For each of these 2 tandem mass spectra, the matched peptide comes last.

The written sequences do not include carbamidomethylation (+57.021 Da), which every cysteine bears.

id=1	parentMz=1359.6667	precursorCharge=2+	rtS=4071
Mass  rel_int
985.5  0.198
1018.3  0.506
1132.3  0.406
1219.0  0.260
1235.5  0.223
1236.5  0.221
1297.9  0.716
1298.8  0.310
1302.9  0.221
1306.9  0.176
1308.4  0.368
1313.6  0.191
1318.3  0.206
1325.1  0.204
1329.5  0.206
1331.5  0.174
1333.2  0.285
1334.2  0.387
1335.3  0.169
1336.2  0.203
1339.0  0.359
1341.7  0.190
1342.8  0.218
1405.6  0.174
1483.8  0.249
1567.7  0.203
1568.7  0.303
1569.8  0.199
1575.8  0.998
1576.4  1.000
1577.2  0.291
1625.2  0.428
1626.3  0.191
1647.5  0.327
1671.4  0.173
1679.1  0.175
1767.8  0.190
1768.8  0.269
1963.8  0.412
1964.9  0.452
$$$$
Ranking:
- NLLDIDAPVTVCGDIHGQFFDLMK | fairly confident
Elemental formula: C121H188N30O37S2; Precursor mass error: -0.2 ppm; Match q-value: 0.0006
Ion assignments: y8 (985.5), y10 (1235.5), y13 (1567.7), y15 (1767.8), y17 (1963.8), y18++ (1018.3), y20++ (1132.3), y23++ (1302.9), b14 (1483.8), y17 isotope (1964.9)

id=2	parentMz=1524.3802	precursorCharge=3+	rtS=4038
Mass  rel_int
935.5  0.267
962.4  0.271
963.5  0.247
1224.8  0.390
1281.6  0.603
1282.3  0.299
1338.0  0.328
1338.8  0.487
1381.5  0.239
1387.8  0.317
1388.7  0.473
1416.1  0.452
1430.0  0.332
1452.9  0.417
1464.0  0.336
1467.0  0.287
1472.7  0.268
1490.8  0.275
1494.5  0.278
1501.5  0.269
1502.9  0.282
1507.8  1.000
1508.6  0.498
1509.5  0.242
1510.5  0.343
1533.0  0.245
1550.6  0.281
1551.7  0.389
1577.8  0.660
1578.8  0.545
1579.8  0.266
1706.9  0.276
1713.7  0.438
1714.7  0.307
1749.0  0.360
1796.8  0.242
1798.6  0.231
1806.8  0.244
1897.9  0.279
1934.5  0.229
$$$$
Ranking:
- RHPYFYAPELLYYAEQYNEILTQCCAEADKESCLTPK | fairly confident
Elemental formula: C204H300N50O64S3; Precursor mass error: +5.9 ppm; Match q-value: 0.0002
Ion assignments: y8 (962.4), y15 (1796.8), y16 (1897.9), y24++ (1430.0), b7 (935.5), b12 (1550.6), b13 (1713.7), b19++ (1224.8), b20++ (1281.6), b21++ (1338.0), b11 or b22++ (1387.8), b13 isotope (1714.7)

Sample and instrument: The sample was sourced from Mus musculus. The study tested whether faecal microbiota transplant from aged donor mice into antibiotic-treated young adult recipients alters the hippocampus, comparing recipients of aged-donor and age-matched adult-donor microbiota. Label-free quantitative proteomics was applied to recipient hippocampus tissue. Digestion protease: trypsin. MS/MS on Orbitrap Fusion ETD, fragmentation by CID. MS2 resolution: low (0.5 m/z tolerance).